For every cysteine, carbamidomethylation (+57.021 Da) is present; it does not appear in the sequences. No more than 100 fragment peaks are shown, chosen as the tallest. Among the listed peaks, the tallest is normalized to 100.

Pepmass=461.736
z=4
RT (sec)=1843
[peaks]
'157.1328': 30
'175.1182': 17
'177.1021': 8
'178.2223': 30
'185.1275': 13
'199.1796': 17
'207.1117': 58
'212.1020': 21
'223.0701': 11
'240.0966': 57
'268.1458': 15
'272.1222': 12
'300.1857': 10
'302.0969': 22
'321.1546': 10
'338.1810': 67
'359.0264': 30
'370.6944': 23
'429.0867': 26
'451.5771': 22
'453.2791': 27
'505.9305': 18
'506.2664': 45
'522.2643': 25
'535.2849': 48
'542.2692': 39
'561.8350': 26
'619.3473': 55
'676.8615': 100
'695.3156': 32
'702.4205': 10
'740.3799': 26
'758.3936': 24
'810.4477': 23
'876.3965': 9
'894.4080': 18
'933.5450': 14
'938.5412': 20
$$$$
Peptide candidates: {"EQAYDDAIKKFPQYK": "99%"}
Modifications: none
Formula: C85H126N20O26
Calculated mass: 1842.9152 Da
Matched intensity: 41%
Protein match: Cell division protein FtsX (MSMEG_2090, A0QU62)
Organism: Mycolicibacterium smegmatis
Neutral mass: 1842.915 Da
Residues the ladder does not order: E1-A3, A7-I8, K10-F11, P12-K15
Identified fragments:
ion	m/z
y11²⁺	676.8615
b2-H2O	240.0966
y10²⁺	619.3473
y4	535.2849
y9²⁺	561.8350
y12²⁺	758.3936
y6	810.4477
internal DDA	302.0969
y11³⁺	451.5771
y7	938.5412
y12³⁺	505.9305
y4²⁺	268.1458

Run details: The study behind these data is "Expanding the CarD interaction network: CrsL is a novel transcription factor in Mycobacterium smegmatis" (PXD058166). Sample: Mycolicibacterium smegmatis. Sample conditions: material: cells; genotype: ApeB-FLAG; treatment: anhydrotetracycline induction; dose: 10 ng/mL anhydrotetracycline; time: stationary phase (24 h); medium: Middlebrook 7H9 with 0.2% glycerol and 0.05% Tween 80; extract: anti-FLAG immunoprecipitation eluate. Proteins were subjected to digestion with trypsin. Instrument: Orbitrap Fusion Lumos; fragmentation: HCD.